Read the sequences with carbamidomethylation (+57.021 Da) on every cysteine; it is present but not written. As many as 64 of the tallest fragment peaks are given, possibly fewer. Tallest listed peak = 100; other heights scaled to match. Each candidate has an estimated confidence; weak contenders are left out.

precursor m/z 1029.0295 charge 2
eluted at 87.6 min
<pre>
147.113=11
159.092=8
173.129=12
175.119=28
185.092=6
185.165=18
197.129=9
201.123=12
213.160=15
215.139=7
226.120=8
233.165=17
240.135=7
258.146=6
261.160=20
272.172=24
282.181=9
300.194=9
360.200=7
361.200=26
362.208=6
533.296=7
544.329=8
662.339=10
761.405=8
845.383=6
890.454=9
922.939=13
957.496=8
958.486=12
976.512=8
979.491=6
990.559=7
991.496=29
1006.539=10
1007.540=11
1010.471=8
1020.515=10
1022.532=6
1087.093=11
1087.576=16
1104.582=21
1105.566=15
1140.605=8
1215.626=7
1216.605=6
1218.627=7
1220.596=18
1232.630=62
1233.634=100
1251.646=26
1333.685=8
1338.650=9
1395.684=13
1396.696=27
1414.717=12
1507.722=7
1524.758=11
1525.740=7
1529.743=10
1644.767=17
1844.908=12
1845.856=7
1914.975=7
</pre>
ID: VLSLDDYFITEVEKEEK [confident]
Mods: none
Calculated mass: 2056.0252 Da
Precursor error: +9.3 ppm
Intensity explained: 54%
Organism: Homo sapiens
Measured neutral mass: 2056.044 Da
What each peak is:
<pre>
147.113=11 (y1)
159.092=8 (unassigned)
173.129=12 (LS-CO internal)
175.119=28 (unassigned)
185.092=6 (unassigned)
185.165=18 (a2)
197.129=9 (IT-H2O internal)
201.123=12 (LS internal)
213.160=15 (b2)
215.139=7 (IT internal)
226.120=8 (unassigned)
233.165=17 (FI-CO internal)
240.135=7 (unassigned)
258.146=6 (y2-H2O)
261.160=20 (FI internal)
272.172=24 (unassigned)
282.181=9 (b3-H2O)
300.194=9 (b3)
360.200=7 (unassigned)
361.200=26 (unassigned)
362.208=6 (FIT internal)
533.296=7 (y4)
544.329=8 (unassigned)
662.339=10 (y5)
761.405=8 (y6)
845.383=6 (unassigned)
890.454=9 (y7)
922.939=13 (y15++)
957.496=8 (unassigned)
958.486=12 (unassigned)
976.512=8 (unassigned)
979.491=6 (y16++)
990.559=7 (unassigned)
991.496=29 (y8)
1006.539=10 (unassigned)
1007.540=11 (unassigned)
1010.471=8 (unassigned)
1020.515=10 (prec-NH3++)
1022.532=6 (unassigned)
1087.093=11 (unassigned)
1087.576=16 (unassigned)
1104.582=21 (y9)
1105.566=15 (unassigned)
1140.605=8 (unassigned)
1215.626=7 (unassigned)
1216.605=6 (unassigned)
1218.627=7 (unassigned)
1220.596=18 (unassigned)
1232.630=62 (unassigned)
1233.634=100 (y10-H2O)
1251.646=26 (y10)
1333.685=8 (unassigned)
1338.650=9 (unassigned)
1395.684=13 (unassigned)
1396.696=27 (y11-H2O)
1414.717=12 (y11)
1507.722=7 (unassigned)
1524.758=11 (b13)
1525.740=7 (unassigned)
1529.743=10 (y12)
1644.767=17 (y13)
1844.908=12 (y15)
1845.856=7 (unassigned)
1914.975=7 (unassigned)
</pre>

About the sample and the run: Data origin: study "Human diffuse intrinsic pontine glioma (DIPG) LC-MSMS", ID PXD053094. The biological material was derived from Homo sapiens. The sample: material: anti-Flag immunoprecipitate from whole-cell lysate; extract: Flag affinity pull-down, SDS-PAGE gel bands. The sample was digested using trypsin. The spectra come from Q Exactive HF, and fragmentation was by HCD.